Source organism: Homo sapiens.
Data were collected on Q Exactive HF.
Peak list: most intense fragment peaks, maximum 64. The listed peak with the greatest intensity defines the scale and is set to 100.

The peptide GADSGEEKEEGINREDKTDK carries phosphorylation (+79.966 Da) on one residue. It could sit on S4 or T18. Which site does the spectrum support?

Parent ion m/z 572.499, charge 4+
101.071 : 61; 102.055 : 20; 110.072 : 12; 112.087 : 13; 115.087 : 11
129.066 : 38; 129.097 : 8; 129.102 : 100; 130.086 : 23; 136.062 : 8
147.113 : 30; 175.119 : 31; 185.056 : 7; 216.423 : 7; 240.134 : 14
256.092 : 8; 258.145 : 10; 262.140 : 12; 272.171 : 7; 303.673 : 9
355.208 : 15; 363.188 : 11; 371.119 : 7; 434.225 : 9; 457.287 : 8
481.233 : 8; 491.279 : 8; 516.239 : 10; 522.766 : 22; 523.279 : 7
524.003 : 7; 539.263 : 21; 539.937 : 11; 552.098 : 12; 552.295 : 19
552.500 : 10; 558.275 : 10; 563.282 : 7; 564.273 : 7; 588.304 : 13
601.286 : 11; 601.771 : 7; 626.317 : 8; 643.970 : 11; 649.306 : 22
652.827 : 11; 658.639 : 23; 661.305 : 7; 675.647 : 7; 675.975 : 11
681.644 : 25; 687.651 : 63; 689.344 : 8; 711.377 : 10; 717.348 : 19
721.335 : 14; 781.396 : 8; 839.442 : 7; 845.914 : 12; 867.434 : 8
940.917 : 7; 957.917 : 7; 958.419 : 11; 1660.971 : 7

y3 at 363.188, y11++ at 652.827 and y14++ at 845.914 can be explained by S4 but not by T18. With the modification at S4, the peptide reads GADS[Phospho]GEEKEEGINREDKTDK.

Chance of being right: 99%
Fragment ions: 101.071 a2; 102.055 immonium E; 112.087 immonium R-NH3; 129.066 b2; 129.102 y1-H2O; 130.086 y1-NH3; 147.113 y1; 262.140 y2; 363.188 y3; 491.279 y4; 588.304 y10++; 652.827 y11++; 717.348 y12++; 781.396 y13++; 845.914 y14++